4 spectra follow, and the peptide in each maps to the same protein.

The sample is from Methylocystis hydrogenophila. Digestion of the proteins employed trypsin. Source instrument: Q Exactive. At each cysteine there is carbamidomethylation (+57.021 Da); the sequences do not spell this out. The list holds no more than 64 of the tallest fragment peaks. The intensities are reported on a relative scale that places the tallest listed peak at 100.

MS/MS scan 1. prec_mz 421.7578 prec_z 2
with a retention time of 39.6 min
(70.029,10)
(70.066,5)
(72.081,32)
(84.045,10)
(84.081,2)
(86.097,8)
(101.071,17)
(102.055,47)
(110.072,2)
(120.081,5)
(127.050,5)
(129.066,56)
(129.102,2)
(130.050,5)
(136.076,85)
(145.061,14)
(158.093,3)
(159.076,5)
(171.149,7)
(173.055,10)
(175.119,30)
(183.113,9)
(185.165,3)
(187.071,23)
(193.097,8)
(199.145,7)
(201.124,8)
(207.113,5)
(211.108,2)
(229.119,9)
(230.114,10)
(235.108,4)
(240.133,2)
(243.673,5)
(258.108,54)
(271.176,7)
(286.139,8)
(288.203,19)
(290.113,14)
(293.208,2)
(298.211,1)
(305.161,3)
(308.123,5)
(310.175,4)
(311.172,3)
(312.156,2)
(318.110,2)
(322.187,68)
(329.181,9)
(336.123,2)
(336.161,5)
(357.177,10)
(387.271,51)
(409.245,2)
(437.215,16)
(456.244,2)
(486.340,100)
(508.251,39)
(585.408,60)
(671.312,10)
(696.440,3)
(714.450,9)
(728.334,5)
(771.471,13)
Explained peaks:
ion	m/z
y1 +R	175.119
y2 +I	288.203
y3 +V	387.271
y4 +V	486.340
y4++	243.673
y5 +V	585.408
y5++	293.208
y6 +E	714.450
y7 +G	771.471
b2 +AG	129.066
b3 +E	258.108
b4 +V	357.177
b5 +V	456.244
y1-NH3	158.093
y2-NH3	271.176
y6-H2O	696.440
a2	101.071
a3	230.114
a4	329.181
int. GE-CO	159.076
int. VV-CO	171.149
int. GE	187.071
int. VV	199.145
int. EV-CO	201.124
int. EV-H2O	211.108
int. EV	229.119
int. GEV	286.139
int. VVV	298.211
V immonium	72.081
E-H2O immonium	84.045
L/I immonium	86.097
E immonium	102.055
Top hit: AGEVVVIR
How sure: 99%

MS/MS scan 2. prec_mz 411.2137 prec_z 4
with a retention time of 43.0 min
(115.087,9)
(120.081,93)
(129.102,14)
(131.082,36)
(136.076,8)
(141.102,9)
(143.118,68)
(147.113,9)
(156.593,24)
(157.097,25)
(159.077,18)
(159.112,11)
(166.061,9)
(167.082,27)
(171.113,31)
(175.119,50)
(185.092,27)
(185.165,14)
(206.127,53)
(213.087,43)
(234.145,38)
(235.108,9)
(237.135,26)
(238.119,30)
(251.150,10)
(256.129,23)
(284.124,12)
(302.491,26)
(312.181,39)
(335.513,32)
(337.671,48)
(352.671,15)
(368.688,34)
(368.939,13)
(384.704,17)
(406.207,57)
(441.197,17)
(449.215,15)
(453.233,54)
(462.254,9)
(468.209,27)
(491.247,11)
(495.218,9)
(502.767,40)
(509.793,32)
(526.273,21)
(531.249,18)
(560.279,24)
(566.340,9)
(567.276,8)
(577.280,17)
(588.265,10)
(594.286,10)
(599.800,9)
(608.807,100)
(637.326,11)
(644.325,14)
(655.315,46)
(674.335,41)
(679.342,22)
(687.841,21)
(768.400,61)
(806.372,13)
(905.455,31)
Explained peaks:
ion	m/z
y1 +R	175.119
y2 +H	312.181
y2++	156.593
y3++ +V	206.127
y4 +D	526.273
y5 +E	655.315
y6 +L	768.400
y6++	384.704
y7 +H	905.455
y7++	453.233
y7+++	302.491
y8++ +V	502.767
y8+++	335.513
y9++ +D	560.279
y10++ +P	608.807
y10+++	406.207
y11++ +A	644.325
y12++ +S	687.841
y13+++ +P	491.247
y13++++	368.688
b2 +VA	171.113
y10-H2O++	599.800
a2	143.118
int. SA-CO	131.082
int. PS-CO	157.097
int. SA	159.077
int. PS-H2O	167.082
int. PS	185.092
int. PD	213.087
int. VH	237.135
int. APS-H2O	238.119
int. HL	251.150
int. APS	256.129
int. APD	284.124
int. PDVH	449.215
int. PSAPD	468.209
int. HLED	495.218
int. PSAPDV	567.276
y13++++ M+1	368.939
Top hit: VAPSAPDVHLEDVHR
How sure: 99%

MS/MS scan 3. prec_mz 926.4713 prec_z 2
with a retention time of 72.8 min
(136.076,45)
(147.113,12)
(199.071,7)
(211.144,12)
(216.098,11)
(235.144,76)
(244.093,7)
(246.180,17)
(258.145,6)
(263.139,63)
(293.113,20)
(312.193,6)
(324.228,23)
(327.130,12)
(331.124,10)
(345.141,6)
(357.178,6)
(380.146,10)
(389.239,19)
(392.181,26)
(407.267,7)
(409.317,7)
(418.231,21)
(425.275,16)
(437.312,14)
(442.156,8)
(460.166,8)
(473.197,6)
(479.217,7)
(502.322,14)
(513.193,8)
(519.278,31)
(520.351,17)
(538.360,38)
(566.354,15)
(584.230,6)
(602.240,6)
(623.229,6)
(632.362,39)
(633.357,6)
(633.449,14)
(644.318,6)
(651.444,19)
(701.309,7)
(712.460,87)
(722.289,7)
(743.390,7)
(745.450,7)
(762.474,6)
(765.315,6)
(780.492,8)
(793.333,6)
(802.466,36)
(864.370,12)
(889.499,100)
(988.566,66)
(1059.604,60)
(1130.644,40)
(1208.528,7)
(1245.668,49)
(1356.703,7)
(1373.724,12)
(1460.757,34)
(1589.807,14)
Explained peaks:
ion	m/z
y1 +K	147.113
y2 +V	246.180
y4 +GD	418.231
y5 +T	519.278
y6 +L	632.362
y7 +I	745.450
y8 +G	802.466
y9 +S	889.499
y10 +V	988.566
y11 +A	1059.604
y12 +A	1130.644
y13 +D	1245.668
y14 +Q	1373.724
y15 +S	1460.757
y16 +E	1589.807
b2 +VY	263.139
b3 +E	392.181
b4 +S	479.217
b7 +QDA	793.333
b8 +A	864.370
y14-NH3	1356.703
a2	235.144
int. SQ	216.098
int. QD	244.093
int. AVS	258.145
int. YE	293.113
int. ESQ-H2O	327.130
int. SQD	331.124
int. ESQ	345.141
int. DAAV	357.178
int. YES	380.146
int. ESQD	460.166
Y immonium	136.076
Top hit: VYESQDAAVSGILTGDVK
How sure: 99%

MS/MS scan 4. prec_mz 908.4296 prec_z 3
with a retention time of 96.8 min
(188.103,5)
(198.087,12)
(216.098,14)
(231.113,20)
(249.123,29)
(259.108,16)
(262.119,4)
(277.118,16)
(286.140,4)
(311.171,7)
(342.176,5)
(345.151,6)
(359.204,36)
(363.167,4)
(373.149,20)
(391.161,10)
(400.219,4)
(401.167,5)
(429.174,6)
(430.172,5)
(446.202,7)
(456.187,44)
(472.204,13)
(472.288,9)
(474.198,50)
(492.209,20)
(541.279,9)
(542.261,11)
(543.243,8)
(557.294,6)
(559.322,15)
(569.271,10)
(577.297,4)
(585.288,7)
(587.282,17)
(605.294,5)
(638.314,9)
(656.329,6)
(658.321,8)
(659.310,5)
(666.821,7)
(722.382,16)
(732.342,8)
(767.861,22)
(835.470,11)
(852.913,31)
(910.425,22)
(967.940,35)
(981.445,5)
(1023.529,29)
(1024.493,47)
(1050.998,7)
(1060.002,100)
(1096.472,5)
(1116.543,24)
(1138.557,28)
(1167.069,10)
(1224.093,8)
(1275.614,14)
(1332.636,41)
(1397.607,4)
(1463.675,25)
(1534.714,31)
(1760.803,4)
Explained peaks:
ion	m/z
y3 +PSR	359.204
y4 +L	472.288
y5 +S	559.322
y6 +Y	722.382
y7 +L	835.470
y9 +GM	1023.529
y10 +D	1138.557
y11 +H	1275.614
y11++	638.314
y12 +G	1332.636
y12++	666.821
y13 +M	1463.675
y13++	732.342
y14 +A	1534.714
y14++	767.861
y16++ +GI	852.913
y17++ +D	910.425
y18++ +D	967.940
y20++ +AI	1060.002
y21++ +I	1116.543
y22++ +T	1167.069
y23++ +N	1224.093
b2 +EF	277.118
b3 +N	391.161
b4 +T	492.209
b5 +I	605.294
y3-NH3	342.176
y20-H2O++	1050.998
b2-H2O	259.108
b3-H2O	373.149
b4-H2O	474.198
b5-H2O	587.282
b6-H2O	658.321
a2	249.123
a3	363.167
a5	577.297
int. NT-CO	188.103
int. NT-H2O	198.087
int. NT	216.098
int. FN	262.119
int. DGI	286.140
int. NTIA	400.219
int. IDDG	401.167
Top hit: EFNTIAIDDGIAMGHDGMLYSLPSR
How sure: 99%

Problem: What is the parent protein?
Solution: Dihydroxy-acid dehydratase (ilvD, A0ABX6EFF4, Methylocystis rosea).

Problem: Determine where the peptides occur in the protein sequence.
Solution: EFNTIAIDDGIAMGHDGMLYSLPSR (73-97), VAPSAPDVHLEDVHR (314-328), VYESQDAAVSGILTGDVK (454-471), AGEVVVIR (472-479).

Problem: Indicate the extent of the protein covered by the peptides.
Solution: covered=66; length=610 residues; coverage=11%